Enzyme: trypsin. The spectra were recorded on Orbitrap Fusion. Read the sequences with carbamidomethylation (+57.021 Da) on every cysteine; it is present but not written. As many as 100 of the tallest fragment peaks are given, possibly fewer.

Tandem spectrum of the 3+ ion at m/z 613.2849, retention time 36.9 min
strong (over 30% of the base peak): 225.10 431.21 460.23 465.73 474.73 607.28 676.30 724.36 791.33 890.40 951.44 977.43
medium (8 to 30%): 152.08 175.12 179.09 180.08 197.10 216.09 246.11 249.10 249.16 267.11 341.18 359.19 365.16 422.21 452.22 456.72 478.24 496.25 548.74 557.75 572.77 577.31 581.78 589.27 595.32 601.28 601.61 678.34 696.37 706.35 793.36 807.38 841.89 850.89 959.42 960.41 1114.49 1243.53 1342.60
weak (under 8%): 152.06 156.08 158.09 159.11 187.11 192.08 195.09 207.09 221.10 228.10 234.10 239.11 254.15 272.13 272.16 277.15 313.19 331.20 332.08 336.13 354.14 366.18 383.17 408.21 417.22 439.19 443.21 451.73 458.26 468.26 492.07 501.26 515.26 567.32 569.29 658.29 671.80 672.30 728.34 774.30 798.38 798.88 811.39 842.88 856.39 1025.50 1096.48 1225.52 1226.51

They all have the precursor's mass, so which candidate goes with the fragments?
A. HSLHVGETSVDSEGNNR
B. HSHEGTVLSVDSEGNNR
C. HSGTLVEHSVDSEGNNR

(C)

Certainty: 0.99
Interpreted peaks: {"158.09": "y1-NH3", "159.11": "internal SV-CO", "175.12": "y1", "187.11": "internal SV", "197.10": "a2", "207.09": "b2-H2O", "225.10": "b2", "228.10": "internal SGT-H2O", "239.11": "internal EH-CO", "246.11": "internal SGT", "249.10": "internal EH-H2O", "267.11": "internal EH", "272.13": "y2-NH3", "336.13": "internal EHS-H2O", "354.14": "internal EHS", "359.19": "internal SGTL", "365.16": "b4-H2O", "366.18": "internal VEH", "383.17": "b4", "422.21": "b8-H2O++", "431.21": "b8++", "439.19": "internal HSVD", "460.23": "y4", "465.73": "b9-H2O++", "468.26": "a5", "474.73": "b9++", "478.24": "b5-H2O", "496.25": "b5", "515.26": "b10-H2O++", "548.74": "y10-H2O++", "557.75": "y10++", "567.32": "a6", "572.77": "b11-H2O++", "577.31": "b6-H2O", "581.78": "b11++", "589.27": "y5", "595.32": "b6", "607.28": "p-H2O+++", "658.29": "y6-H2O", "671.80": "y12++", "672.30": "y12++ iso1", "676.30": "y6", "696.37": "a7", "706.35": "b7-H2O", "724.36": "b7", "728.34": "y13++", "774.30": "y7-NH3", "791.33": "y7", "798.38": "y15-H2O++", "798.88": "y15-H2O++ iso1", "807.38": "y15++", "841.89": "y16-H2O++", "850.89": "y16++", "890.40": "y8", "959.42": "y9-H2O", "960.41": "y9-H2O iso1", "977.43": "y9", "1096.48": "y10-H2O", "1114.49": "y10", "1225.52": "y11-H2O", "1226.51": "y11-NH3", "1243.53": "y11", "1342.60": "y12"}